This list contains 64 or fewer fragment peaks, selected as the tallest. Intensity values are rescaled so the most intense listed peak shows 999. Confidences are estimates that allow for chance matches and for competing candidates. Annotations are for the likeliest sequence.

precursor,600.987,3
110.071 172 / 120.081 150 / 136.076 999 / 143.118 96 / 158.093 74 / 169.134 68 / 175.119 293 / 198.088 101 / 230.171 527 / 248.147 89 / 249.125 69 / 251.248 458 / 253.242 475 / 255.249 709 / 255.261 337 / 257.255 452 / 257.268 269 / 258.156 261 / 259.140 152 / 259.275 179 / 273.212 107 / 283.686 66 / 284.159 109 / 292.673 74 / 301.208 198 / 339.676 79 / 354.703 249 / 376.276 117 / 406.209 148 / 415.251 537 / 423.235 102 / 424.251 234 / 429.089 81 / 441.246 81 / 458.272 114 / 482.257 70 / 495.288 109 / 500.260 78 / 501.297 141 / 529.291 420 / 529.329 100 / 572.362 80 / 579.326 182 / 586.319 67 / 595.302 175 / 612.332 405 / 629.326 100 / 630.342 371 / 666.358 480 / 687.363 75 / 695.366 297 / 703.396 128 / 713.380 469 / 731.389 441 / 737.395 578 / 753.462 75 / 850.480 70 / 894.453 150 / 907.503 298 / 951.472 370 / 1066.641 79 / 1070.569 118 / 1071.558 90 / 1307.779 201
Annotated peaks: y1 +R = 175.119 | y3 +FT = 423.235 | y5 +GV = 579.326 | y6 +S = 666.358 | y7 +A = 737.395 | y8 +L = 850.480 | y9 +G = 907.503 | y10 +Y = 1070.569 | b1 +(tmt)-A = 301.208 | b2 +N = 415.251 | b3 +N = 529.291 | b4 +T = 630.342 | b5 +T = 731.389 | b6 +Y = 894.453 | b7 +G = 951.472 | y1-NH3 = 158.093 | y2-H2O = 258.156 | y2-NH3 = 259.140 | y3-NH3 = 406.209 | b4-H2O = 612.332 | b5-H2O = 713.380 | a1 = 273.212 | a3 = 501.297 | a5 = 703.396 | int(FT) = 249.125 | imm F = 120.081 | imm Y = 136.076 | intact tag = 230.171
Proposed sequence: (tmt)-ANNTTYGLASGVFTR
Confidence in the match: 99%
Not ruled out: none
Modifications: a TMT 6/10/11-plex tag on the N-terminus
Matched intensity: 57%
Backbone bonds with an ion: 12 of 14
Protein's organism: Cyprinodon variegatus

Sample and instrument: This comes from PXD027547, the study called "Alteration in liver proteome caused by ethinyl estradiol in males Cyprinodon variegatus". Taxonomy: Cyprinodon variegatus. Experimental condition: run type: fraction series; material: liver; sex: male; TMT mix: 5 ethinyl estradiol 100 ng/L pools and 5 solvent control (DMSO) pools; time: 7 days exposure. The protease used was trypsin. Spectrometer: LTQ Orbitrap Elite.